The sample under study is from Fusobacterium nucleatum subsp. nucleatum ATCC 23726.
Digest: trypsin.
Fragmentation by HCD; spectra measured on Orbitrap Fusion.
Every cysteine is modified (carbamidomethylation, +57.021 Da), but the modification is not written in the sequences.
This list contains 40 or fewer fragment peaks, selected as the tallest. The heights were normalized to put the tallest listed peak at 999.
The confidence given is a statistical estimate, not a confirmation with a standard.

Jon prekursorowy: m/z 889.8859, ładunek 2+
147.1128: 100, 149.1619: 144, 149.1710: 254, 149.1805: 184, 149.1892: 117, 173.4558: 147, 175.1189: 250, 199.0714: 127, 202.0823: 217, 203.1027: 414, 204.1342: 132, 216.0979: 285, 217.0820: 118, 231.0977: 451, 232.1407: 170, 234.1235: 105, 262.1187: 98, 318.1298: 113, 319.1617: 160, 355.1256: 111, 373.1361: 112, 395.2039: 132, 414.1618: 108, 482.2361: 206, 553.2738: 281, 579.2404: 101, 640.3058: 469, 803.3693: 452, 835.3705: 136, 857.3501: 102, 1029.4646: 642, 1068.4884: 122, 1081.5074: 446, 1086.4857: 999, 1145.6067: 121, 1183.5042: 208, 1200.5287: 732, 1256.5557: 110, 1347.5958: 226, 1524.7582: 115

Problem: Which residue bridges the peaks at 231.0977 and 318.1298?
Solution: Taking the difference yields 87.0321, in agreement with serine (S), residue mass 87.0320.

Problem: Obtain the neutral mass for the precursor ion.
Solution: From (m/z − 1.00728) × 2 we get 1777.757 Da.

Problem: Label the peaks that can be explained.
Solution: y1 at 175.12, y2 at 232.14, y3 at 395.20, y4 at 482.24, y5 at 553.27, y6 at 640.31, y7 at 803.37, y9 at 1029.46, y10 at 1086.49, y11 at 1200.53, y12 at 1347.60, b2 at 231.10, b3 at 318.13, b5 at 579.24, y11-NH3 at 1183.50, b4-H2O at 414.16, a2 at 203.10, internal-ES-H2O at 199.07, internal-SN at 202.08, internal-ES at 217.08, internal-NF-CO at 234.12, internal-NF at 262.12

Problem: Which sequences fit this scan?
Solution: TESNFNGPEYSASYGR
Probability correct: 99%

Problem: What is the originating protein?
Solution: Outer membrane autotransporter barrel domain protein (HMPREF0397_1639, D5REK4), residues 117 to 132.

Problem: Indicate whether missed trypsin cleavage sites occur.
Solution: The peptide contains none.